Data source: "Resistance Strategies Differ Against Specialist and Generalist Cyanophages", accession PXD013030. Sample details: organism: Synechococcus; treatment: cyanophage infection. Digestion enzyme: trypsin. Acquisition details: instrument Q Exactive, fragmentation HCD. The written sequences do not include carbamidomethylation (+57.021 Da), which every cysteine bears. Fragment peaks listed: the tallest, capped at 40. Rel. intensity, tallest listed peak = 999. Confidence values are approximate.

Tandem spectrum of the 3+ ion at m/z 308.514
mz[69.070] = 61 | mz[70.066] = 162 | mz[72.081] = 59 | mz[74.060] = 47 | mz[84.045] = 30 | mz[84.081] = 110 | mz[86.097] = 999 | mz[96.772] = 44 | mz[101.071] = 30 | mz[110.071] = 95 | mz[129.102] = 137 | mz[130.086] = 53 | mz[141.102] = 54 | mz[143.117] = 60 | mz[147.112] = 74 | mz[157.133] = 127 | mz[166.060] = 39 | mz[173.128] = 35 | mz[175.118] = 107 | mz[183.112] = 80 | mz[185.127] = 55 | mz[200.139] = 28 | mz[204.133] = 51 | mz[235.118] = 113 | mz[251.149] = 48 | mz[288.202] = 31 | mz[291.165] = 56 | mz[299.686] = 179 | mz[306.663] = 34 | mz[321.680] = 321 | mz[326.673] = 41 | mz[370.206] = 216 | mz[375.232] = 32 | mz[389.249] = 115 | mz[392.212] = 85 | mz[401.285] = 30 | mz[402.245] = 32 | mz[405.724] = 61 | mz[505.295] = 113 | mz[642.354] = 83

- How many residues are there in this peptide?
  Residues: 9.

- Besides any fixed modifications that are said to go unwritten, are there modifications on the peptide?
  Nope.

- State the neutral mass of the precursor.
  The neutral mass is 922.520 Da, from (m/z − 1.00728) × 3.

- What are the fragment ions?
  147.11 is y1; 74.06 is y1++; 204.13 is y2; 291.17 is y3; 392.21 is y4; 505.30 is y5; 642.35 is y6; 321.68 is y6++; 370.21 is y7++; 405.72 is y8++; 185.13 is b2; 129.10 is y1-H2O; 130.09 is y1-NH3; 157.13 is a2; 235.12 is int PH; 251.15 is int HL; 70.07 is imm. P; 84.08 is imm. K-NH3; 86.10 is imm. L/I; 110.07 is imm. H

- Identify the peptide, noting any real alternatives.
  IAPHLTSGK (99%)